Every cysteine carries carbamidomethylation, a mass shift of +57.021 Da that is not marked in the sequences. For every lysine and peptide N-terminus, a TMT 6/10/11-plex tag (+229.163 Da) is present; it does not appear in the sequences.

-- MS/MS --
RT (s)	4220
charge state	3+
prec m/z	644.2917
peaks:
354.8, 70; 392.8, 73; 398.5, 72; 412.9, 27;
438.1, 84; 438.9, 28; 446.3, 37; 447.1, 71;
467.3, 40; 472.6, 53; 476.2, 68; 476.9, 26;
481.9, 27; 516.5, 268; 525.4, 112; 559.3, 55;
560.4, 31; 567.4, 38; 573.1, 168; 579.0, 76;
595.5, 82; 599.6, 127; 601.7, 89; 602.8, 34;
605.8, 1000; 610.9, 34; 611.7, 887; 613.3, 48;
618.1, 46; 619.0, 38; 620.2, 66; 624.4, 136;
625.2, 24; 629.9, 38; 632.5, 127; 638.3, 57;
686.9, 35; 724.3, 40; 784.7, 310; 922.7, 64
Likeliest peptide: GSHS(ph)QSSS(ph)PGALTLGR (confidence 0.35); alternatively GS(ph)HSQSSS(ph)PGALTLGR (confidence 0.25); alternatively GSHSQS(ph)SS(ph)PGALTLGR (confidence 0.10); alternatively GSHS(ph)QSS(ph)SPGALTLGR (confidence 0.05)
Identified fragments (top candidate):
611.7  p-H3PO4^3
784.7  y(8) or b(13)-H2O^2
516.5  y(15)-H3PO4^3
525.4  b(8)-H3PO4^2
392.8  y(8)^2
354.8  b(5)-H3PO4^2
476.2  y(9)^2
559.3  y(5)
446.3  y(4)
686.9  b(11)^2

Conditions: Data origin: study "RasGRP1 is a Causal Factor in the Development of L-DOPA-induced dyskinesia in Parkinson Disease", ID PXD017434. Species sampled: Mus musculus. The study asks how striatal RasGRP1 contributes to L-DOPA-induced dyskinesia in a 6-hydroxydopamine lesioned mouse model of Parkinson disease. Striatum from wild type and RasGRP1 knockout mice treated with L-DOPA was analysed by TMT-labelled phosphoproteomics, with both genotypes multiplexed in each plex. The sample: material: striatum; treatment: L-DOPA; extract: phosphopeptide enrichment (Fe-NTA). The enzyme used for digestion was trypsin. Run on Orbitrap Fusion, fragmented with CID. Fragment m/z values are accurate only to about 0.5.